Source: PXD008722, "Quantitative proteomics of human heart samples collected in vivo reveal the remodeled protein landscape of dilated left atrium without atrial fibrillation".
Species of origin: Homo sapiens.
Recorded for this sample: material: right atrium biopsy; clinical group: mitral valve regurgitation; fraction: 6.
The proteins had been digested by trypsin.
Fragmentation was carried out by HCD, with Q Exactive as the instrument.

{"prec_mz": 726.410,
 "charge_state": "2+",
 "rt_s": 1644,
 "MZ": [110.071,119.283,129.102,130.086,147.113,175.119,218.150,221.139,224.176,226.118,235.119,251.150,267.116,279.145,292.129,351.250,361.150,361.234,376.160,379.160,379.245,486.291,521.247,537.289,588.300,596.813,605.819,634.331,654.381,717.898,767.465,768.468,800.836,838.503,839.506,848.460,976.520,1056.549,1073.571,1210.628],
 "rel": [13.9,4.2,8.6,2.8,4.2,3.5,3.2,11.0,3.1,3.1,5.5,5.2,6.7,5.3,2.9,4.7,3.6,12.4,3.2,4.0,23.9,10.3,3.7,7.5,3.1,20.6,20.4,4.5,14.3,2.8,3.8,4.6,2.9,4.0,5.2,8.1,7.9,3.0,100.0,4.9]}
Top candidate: KIHPQTIIAGW(+31.99)R [high, 90%]
Formula: C66H106N20O17
Monoisotopic mass: 1450.8045 Da
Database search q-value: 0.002
Organism: Homo sapiens
Neutral mass: 1450.805 Da
Fragment assignments: immonium H 110.071, y1 175.119, b2-H2O 224.176, internal PQ 226.118, internal HP 235.119, internal IH 251.150, a3 351.250, b3-H2O 361.234, y2-NH3 376.160, b3 379.245, y4 521.247, y9^2 537.289, y10-H2O^2 596.813, y10^2 605.819, y5 634.331, prec-NH3^2 717.898, y7 848.460, y8 976.520, y9-NH3 1056.549, y9 1073.571, y10 1210.628